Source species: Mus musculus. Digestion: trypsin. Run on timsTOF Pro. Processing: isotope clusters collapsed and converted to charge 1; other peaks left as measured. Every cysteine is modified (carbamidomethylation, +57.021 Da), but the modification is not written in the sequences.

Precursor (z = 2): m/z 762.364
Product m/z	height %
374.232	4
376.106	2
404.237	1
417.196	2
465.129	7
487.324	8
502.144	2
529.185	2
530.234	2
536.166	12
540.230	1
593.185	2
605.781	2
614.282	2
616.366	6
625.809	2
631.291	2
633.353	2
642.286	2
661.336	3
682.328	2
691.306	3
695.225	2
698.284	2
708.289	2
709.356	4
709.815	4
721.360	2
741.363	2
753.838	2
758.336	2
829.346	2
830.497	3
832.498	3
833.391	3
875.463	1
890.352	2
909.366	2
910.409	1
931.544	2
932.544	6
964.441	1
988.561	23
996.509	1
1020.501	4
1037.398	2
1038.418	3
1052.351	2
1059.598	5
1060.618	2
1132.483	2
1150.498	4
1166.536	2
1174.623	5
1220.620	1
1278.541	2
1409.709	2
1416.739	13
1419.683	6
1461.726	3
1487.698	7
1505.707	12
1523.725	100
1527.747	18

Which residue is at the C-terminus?
Lysine (K).

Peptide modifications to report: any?
Yes, the peptide carries oxidation on M3 and hydroxyisobutyrylation on K8.

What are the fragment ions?
y4 487.32 | y5 +E 616.37 | y6 +K[+86.0368] 830.50 | y7 +T 931.54 | y8 +G 988.56 | y9 +A 1059.60 | y10 +D 1174.62 | y11^2+ +M[+15.9949] 661.34 | b4 465.13 | b5 +A 536.17 | b6 +G 593.19 | b9 +TK[+86.0368]E 1037.40 | b10 +L 1150.50 | b11 +Q 1278.54 | b6-CH4SO 529.19 | b8-H2O 890.35 | b10-H2O 1132.48 | precursor 1523.73

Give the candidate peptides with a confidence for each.
DSM[+15.9949]DAGTK[+86.0368]ELQVK
Certainty: 0.90

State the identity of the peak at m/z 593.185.
The signal at m/z 593.185 corresponds to b6, namely the first 6 residues (DSMDAG), charge 1+.